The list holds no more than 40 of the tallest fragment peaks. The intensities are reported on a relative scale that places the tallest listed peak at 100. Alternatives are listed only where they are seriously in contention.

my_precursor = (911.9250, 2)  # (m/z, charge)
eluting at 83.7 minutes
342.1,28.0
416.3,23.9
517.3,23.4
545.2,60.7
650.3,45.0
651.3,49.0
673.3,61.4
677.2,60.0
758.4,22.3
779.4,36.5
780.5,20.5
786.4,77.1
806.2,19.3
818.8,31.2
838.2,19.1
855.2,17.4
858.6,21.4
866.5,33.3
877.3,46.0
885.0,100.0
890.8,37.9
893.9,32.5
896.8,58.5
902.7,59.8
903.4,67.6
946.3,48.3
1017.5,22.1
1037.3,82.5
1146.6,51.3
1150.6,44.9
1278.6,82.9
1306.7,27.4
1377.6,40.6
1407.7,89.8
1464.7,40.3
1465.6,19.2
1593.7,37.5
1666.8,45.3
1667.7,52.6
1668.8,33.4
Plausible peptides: {"[TMT6plex]-WEQLC[Carbamidomethyl]AEC[Carbamidomethyl]ASPSR": "very high, 99%"}
Molecular formula: C73[13C]4H120N21[15N]O25S2
Calculated mass: 1821.8341 Da
Error: +0.7 ppm
Bond coverage: 10 of 12
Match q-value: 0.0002
From protein: DNA primase (PAPYR_3959, A0ABQ8UPD4)
Measured neutral mass: 1821.835 Da
Stretches of unproven order: P11-R13
Fragment ions:
ion	m/z
y3-NH3+	342.1
b1+	416.3
y5+ or a2+	517.3
b2+	545.2
b3+	673.3
y6+	677.2
a4+	758.4
b4+	786.4
y7+	806.2
y8+	877.3
prec-H2O++	902.7
b5+	946.3
b6+	1017.5
y9+	1037.3
b7+	1146.6
y10+	1150.6
y11+	1278.6
b8+	1306.7
b9+	1377.6
y12+	1407.7
b10+	1464.7
b10+ 13C	1465.6

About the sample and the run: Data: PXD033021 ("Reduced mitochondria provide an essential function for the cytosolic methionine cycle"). Sample organism: Paratrimastix pyriformis. Experimental condition: material: cells; tmt channels: differential centrifugation subcellular fractions (LOPIT). Digest: trypsin. Fragmentation was carried out by CID, with Orbitrap Fusion as the instrument. Low-resolution MS/MS; allow 0.5 m/z on fragment masses.